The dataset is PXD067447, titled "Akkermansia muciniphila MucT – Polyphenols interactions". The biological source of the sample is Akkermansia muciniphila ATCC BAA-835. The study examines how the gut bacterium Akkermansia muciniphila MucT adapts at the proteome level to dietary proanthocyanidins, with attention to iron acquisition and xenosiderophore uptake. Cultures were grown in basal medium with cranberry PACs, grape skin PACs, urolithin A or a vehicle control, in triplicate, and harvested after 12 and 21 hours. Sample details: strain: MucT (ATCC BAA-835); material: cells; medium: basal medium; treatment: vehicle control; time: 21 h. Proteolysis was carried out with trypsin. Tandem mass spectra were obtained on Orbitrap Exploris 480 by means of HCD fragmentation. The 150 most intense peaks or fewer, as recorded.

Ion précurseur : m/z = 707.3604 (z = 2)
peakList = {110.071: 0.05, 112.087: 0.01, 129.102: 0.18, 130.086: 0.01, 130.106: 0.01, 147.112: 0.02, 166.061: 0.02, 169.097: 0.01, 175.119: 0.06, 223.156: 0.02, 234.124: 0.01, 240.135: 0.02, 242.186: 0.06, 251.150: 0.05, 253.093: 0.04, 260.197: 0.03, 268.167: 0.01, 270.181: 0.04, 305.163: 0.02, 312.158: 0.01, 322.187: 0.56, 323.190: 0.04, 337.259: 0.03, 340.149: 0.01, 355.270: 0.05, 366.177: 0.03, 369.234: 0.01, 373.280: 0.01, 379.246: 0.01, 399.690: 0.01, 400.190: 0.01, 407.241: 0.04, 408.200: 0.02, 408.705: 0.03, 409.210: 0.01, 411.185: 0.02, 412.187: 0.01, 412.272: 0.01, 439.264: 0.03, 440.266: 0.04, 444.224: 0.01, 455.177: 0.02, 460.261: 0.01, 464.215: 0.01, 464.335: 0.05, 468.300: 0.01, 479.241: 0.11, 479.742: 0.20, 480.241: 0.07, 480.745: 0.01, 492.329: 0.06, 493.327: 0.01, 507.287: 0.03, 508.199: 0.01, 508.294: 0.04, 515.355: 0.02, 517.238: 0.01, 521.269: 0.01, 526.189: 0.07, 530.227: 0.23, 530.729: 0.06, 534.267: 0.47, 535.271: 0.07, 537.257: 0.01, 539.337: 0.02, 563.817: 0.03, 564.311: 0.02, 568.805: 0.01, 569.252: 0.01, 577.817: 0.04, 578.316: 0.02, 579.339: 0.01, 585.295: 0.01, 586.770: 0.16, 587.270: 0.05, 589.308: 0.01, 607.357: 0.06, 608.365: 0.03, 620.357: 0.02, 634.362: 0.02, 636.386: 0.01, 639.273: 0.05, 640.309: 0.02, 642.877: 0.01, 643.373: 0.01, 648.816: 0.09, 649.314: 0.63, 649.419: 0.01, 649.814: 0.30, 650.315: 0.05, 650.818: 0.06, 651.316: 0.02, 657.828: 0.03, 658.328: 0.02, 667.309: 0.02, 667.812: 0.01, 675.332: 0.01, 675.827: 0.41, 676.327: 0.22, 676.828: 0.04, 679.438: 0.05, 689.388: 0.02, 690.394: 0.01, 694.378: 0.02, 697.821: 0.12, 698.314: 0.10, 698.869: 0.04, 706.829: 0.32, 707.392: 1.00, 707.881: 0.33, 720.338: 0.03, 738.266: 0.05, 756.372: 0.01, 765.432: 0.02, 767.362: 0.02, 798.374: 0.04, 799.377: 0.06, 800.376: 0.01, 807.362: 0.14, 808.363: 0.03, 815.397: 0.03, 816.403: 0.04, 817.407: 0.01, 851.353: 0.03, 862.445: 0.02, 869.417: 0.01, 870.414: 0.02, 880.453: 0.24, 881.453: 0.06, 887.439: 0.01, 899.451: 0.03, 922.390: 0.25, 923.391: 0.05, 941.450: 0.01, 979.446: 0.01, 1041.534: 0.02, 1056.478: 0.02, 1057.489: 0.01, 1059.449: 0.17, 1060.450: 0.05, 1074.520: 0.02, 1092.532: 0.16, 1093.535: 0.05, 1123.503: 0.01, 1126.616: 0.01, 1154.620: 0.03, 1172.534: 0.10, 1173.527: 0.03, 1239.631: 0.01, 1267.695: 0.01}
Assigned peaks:
m/z 110.071: immonium H
m/z 112.087: immonium R-NH3
m/z 175.119: y(1)
m/z 223.156: internal LH-CO
m/z 242.186: b(2)
m/z 251.150: internal LH
m/z 253.093: internal HD
m/z 305.163: y(2)-NH3
m/z 322.187: y(2)
m/z 323.190: y(2) 13C
m/z 337.259: b(3)-H2O
m/z 355.270: b(3)
m/z 366.177: internal LHD
m/z 379.246: internal KLH
m/z 464.335: a(4)
m/z 492.329: b(4)
m/z 517.238: y(4)-NH3
m/z 530.227: y(9)(2+)
m/z 530.729: y(9)(2+) 13C
m/z 534.267: y(4)
m/z 535.271: y(4) 13C
m/z 586.770: y(10)(2+)
m/z 587.270: y(10)(2+) 13C
m/z 607.357: b(5)
m/z 608.365: b(5) 13C
m/z 720.338: y(6)
m/z 765.432: b(7)
m/z 807.362: y(7)
m/z 808.363: y(7) 13C
m/z 862.445: b(8)-H2O
m/z 880.453: b(8)
m/z 881.453: b(8) 13C
m/z 922.390: y(8)
m/z 923.391: y(8) 13C
m/z 1059.449: y(9)
m/z 1060.450: y(9) 13C
m/z 1074.520: b(10)-H2O
m/z 1092.532: b(10)
m/z 1093.535: b(10) 13C
m/z 1172.534: y(10)
m/z 1173.527: y(10) 13C
Proposed peptide: LKLHDSADPDFR
Certainty: firm, 99%
Modifications: none
Intensity explained: 38%
Backbone bonds with an ion: 9 of 11
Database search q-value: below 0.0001
From protein: Alpha-2-macroglobulin domain protein (Amuc_1565, B2ULJ9)
Protein positions: 772-783
Species: Akkermansia muciniphila
Measured neutral mass: 1412.706 Da
Order not shown by the fragments: L1-K2, P9-D10
Another precursor seems to contribute: EGRIEKADAALLK [z=2] - y(1) 147.112, y(2) 260.197, y(3) 373.280, y(5) 515.355, b(5) 585.295, b(10) 1041.534, b(11) 1154.620, b(12) 1267.695